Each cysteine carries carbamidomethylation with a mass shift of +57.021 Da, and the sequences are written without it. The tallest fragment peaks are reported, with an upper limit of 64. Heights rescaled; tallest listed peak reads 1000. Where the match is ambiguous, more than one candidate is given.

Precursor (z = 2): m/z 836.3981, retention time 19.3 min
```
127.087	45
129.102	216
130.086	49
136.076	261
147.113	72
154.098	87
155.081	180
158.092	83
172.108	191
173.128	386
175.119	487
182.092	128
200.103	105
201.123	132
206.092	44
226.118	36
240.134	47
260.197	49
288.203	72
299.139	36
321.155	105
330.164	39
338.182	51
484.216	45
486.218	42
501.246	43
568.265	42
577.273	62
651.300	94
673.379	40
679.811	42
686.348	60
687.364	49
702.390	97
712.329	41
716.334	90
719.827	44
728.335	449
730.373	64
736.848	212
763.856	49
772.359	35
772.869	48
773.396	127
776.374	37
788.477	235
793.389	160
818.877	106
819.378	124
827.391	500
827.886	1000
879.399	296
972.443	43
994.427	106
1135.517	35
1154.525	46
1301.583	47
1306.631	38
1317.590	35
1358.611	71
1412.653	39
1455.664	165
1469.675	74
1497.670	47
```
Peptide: QAPGPARDYSQYYR - very high, 99%
Modified residues: none
Bond coverage: 7 of 13
From protein: Keratin, type I cytoskeletal 17 (KRT17, Q04695)
Location: 123-136
Taxon: Homo sapiens
Measured neutral mass: 1670.782 Da
Stretches of unproven order: Q1-A2, P3-R7, S10-Q11
Fragment matches:
```
127.087	45 "internal PG-CO"
129.102	216 "n/a"
130.086	49 "n/a"
136.076	261 "Y immonium"
147.113	72 "n/a"
154.098	87 "n/a"
155.081	180 "internal PG"
158.092	83 "y1-NH3"
172.108	191 "a2"
173.128	386 "n/a"
175.119	487 "y1"
182.092	128 "b2-H2O"
200.103	105 "b2"
201.123	132 "n/a"
206.092	44 "n/a"
226.118	36 "internal APG"
240.134	47 "n/a"
260.197	49 "n/a"
288.203	72 "n/a"
299.139	36 "n/a"
321.155	105 "y2-NH3"
330.164	39 "n/a"
338.182	51 "y2"
484.216	45 "y3-NH3"
486.218	42 "n/a"
501.246	43 "y3"
568.265	42 "n/a"
577.273	62 "b11-H2O++"
651.300	94 "y10-NH3++"
673.379	40 "n/a"
679.811	42 "y11-NH3++"
686.348	60 "n/a"
687.364	49 "n/a"
702.390	97 "n/a"
712.329	41 "n/a"
716.334	90 "y5"
719.827	44 "n/a"
728.335	449 "y12-NH3++"
730.373	64 "n/a"
736.848	212 "y12++"
763.856	49 "y13-NH3++"
772.359	35 "n/a"
772.869	48 "n/a"
773.396	127 "n/a"
776.374	37 "b8-NH3"
788.477	235 "n/a"
793.389	160 "b8"
818.877	106 "n/a"
819.378	124 "n/a"
827.391	500 "prec-H2O++"
827.886	1000 "prec-NH3++"
879.399	296 "y6"
972.443	43 "n/a"
994.427	106 "y7"
1135.517	35 "n/a"
1154.525	46 "b11-NH3"
1301.583	47 "y10-NH3"
1306.631	38 "n/a"
1317.590	35 "b12-NH3"
1358.611	71 "y11-NH3"
1412.653	39 "n/a"
1455.664	165 "y12-NH3"
1469.675	74 "a13"
1497.670	47 "b13"
```

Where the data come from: The sample analysed here came from Homo sapiens. Conditions of this sample: material: lung tissue; clinical group: lung squamous cell carcinoma tumor; method: label-free LC-MS/MS, Q Exactive, basic reversed-phase fractionation; fraction: bRPLC fraction 10. Enzymatic digestion was performed using trypsin. The technique used to fragment the peptides was HCD.